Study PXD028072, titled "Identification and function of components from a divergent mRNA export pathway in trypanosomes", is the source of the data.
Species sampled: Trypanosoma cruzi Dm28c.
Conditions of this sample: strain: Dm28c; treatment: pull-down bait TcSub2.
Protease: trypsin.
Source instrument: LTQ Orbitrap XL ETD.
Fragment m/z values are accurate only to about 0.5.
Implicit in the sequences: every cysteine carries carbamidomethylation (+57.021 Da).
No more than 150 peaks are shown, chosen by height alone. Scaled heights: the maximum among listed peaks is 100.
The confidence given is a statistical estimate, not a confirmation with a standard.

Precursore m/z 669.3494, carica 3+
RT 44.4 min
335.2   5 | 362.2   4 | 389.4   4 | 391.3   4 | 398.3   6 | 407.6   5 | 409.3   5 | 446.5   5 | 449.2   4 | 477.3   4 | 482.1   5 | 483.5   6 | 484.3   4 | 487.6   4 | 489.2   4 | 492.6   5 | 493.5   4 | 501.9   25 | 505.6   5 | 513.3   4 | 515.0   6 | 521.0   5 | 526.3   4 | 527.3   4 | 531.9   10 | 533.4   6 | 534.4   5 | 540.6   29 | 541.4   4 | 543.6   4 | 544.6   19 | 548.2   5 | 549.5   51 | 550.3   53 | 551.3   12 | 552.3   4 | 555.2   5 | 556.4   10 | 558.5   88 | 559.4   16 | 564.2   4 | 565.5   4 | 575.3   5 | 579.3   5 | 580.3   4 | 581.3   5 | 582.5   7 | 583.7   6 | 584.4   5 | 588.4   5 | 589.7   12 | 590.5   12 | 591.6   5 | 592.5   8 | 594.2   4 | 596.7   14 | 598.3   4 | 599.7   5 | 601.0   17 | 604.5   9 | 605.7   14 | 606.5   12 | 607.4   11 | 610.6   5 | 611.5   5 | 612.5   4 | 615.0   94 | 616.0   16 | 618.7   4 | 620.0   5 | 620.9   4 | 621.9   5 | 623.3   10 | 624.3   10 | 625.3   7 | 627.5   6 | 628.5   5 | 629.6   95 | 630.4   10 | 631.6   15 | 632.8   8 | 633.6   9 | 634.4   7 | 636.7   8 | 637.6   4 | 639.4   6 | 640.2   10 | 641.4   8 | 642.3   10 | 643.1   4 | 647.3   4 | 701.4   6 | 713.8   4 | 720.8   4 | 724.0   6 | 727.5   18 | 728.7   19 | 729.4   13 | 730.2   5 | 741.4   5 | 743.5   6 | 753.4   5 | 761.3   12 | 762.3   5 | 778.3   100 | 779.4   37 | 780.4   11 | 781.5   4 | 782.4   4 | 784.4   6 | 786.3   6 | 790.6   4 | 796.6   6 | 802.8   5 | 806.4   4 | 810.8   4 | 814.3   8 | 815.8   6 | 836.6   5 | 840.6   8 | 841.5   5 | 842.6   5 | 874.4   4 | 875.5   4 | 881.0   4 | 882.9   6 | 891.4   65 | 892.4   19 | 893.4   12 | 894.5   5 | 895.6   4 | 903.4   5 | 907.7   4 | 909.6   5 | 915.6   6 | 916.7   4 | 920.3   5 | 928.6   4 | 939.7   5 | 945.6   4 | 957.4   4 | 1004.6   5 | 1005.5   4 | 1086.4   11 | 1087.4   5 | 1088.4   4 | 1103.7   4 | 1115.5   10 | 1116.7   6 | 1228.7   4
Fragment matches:
335.2  y2
501.9  b9++
549.5  b10-H2O++
550.3  y4
551.3  y4 isotope
558.5  b10++
596.7  y10++
615.0  b11++
640.2  y11++
727.5  b6
728.7  b13++
761.3  y6-NH3
762.3  y6-NH3 isotope
778.3  y6
779.4  y6 isotope
891.4  y7
892.4  y7 isotope
915.6  b8
916.7  b8 isotope
1004.6  y8
1005.5  y8 isotope
1115.5  b10
1116.7  b10 isotope
1228.7  b11
Proposed peptide: KDRDLVSTSIIIDNTCR
Certainty: almost certain
Modifications: only the fixed ones
Elemental formula: C82H144N26O30S
Explained intensity: 42%
Bond coverage: 8 of 16
Protein match: RRM domain-containing protein (TCDM_01271, V5BZ70)
Organism: Trypanosoma cruzi
Order not fixed by the main ion series: K1-V6, I12-D13, N14-T15, C16-R17